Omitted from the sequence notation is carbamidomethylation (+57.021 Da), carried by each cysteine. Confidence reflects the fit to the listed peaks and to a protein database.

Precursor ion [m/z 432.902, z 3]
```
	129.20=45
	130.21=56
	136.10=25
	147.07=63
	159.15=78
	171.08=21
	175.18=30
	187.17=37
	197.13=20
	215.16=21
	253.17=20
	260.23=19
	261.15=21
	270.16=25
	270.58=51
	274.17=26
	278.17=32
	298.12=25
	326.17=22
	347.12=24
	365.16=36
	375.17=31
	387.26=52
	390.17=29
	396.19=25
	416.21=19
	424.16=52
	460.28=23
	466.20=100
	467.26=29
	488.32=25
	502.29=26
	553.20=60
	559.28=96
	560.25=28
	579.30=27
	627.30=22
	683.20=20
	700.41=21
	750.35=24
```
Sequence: KVM[Oxidation]LETLTSMK
Probability: 0.99
PTMs: oxidation on M3; Explained intensity: 32%; Backbone bonds with an ion: 7 of 10; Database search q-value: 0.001; Source protein: Delta-aminolevulinic acid dehydratase (Tery_4608, Q10VZ2)
Peaks accounted for:
147.07 y1 +K
278.17 y2 +M
365.16 y3 +S
466.20 y4 +T
579.30 y5 +L
375.17 b3 +KVM[Oxidation]
488.32 b4 +L
416.21 b7^2 +ETL
261.15 y2-NH3
396.19 y7-H2O^2
460.28 a4
347.12 y3-H2O or a3
467.26 y4 M+1

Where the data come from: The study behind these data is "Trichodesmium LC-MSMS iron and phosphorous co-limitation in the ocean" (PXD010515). Sampled organism(s): Trichodesmium erythraeum IMS101. The sample: strain: IMS101. Proteolysis was carried out with trypsin. Analysis was carried out on Orbitrap Fusion. Low-resolution MS/MS; allow 0.5 m/z on fragment masses.